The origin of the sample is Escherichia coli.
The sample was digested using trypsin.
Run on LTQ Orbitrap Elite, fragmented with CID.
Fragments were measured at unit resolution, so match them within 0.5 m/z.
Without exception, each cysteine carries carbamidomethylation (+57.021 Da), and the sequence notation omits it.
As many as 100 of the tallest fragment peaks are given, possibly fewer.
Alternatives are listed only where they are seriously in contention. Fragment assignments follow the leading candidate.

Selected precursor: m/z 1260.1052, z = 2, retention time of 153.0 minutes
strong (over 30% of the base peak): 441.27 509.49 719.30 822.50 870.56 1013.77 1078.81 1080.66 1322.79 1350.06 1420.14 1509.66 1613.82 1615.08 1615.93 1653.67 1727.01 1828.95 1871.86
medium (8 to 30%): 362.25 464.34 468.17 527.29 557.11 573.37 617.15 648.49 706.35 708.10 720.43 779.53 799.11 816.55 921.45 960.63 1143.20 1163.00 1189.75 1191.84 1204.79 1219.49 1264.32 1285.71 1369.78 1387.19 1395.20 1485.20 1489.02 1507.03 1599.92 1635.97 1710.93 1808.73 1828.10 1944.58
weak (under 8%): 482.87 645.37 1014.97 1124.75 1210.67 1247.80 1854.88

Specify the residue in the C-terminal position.
Lysine, written K.

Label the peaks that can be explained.
y6: 648.49
y7: 719.30
y9: 1013.77
y12: 1369.78
y14: 1613.82
y15: 1727.01
y16: 1828.10
b3: 362.25
b15: 1653.67
b17: 1871.86
y10-H2O: 1124.75
b6-H2O: 617.15
b12-NH3: 1247.80
b17-NH3: 1854.88
y7 M+1: 720.43

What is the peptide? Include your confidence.
M(+15.99)TLSADGTIEDNIEFFAATIESK, near certain

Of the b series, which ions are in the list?
b3, b15 and b17.

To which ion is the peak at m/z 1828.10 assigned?
At m/z 1828.10 the ion is y16, which denotes the last 16 residues (TIEDNIEFFAATIESK), charge 1+.

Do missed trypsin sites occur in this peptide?
Missed sites: 0.